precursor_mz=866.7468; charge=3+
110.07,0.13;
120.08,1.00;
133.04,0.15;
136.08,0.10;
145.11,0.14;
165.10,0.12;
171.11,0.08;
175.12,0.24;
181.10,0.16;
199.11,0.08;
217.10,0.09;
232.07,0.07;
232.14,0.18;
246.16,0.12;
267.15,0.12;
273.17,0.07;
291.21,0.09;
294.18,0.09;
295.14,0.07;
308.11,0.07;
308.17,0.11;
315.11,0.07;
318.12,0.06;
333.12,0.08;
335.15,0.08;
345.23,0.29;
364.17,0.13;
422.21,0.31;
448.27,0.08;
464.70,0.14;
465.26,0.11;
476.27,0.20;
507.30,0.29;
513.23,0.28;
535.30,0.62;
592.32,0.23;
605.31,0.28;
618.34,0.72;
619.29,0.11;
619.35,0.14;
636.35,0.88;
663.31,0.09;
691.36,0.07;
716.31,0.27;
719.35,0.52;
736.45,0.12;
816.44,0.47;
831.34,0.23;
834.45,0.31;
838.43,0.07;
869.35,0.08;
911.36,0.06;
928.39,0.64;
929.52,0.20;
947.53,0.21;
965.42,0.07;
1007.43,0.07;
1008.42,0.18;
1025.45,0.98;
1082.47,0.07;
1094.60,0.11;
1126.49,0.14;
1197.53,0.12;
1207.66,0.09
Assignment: (+144.10)-YNLTPTIFFC(+57.02)ATPPDD(-18.01)GNLC(+57.02)R [0.85] / anything else [0.15]
Modified residues: an iTRAQ 4-plex tag on the N-terminus, carbamidomethylation on C10, dehydration on D16 and carbamidomethylation on C20
Theoretical neutral mass: 2597.2165 Da
Explained intensity: 73%
Protein's organism: Mus musculus
Neutral mass: 2597.219 Da
Residues the ladder does not order: P5-T6, F9-C10, D16-L19
Identified fragments: {"175.12": "y1+", "335.15": "y2+", "716.31": "y6+", "831.34": "y7+", "928.39": "y8+", "464.70": "y8++", "1025.45": "y9+", "513.23": "y9++", "1126.49": "y10+", "1197.53": "y11+", "308.17": "b1+", "422.21": "b2+", "535.30": "b3+", "636.35": "b4+", "834.45": "b6+", "947.53": "b7+", "1094.60": "b8+", "318.12": "y2-NH3+", "911.36": "y8-NH3+", "1007.43": "y9-H2O+", "1008.42": "y9-NH3+", "618.34": "b4-H2O+", "816.44": "b6-H2O+", "929.52": "b7-H2O+", "507.30": "a3+", "171.11": "int. TP-CO", "181.10": "int. TP-H2O", "199.11": "int. TP", "232.07": "int. C(+57.02)A", "267.15": "int. FF-CO", "295.14": "int. FF", "308.11": "int. FC(+57.02)", "315.11": "int. C(+57.02)AT-H2O", "333.12": "int. C(+57.02)AT", "120.08": "immonium F", "133.04": "immonium C(cam)", "136.08": "immonium Y", "145.11": "intact tag"}

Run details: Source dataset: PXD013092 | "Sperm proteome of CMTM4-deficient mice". Sample from Mus musculus. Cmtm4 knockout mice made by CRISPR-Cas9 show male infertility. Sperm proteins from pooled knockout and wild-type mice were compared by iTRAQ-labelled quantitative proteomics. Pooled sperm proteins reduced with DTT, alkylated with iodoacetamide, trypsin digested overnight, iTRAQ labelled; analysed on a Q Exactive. The sample: material: sperm; itraq mix: Cmtm4 knockout and wild type. The peptides result from digestion with trypsin. The spectra were recorded on Q Exactive.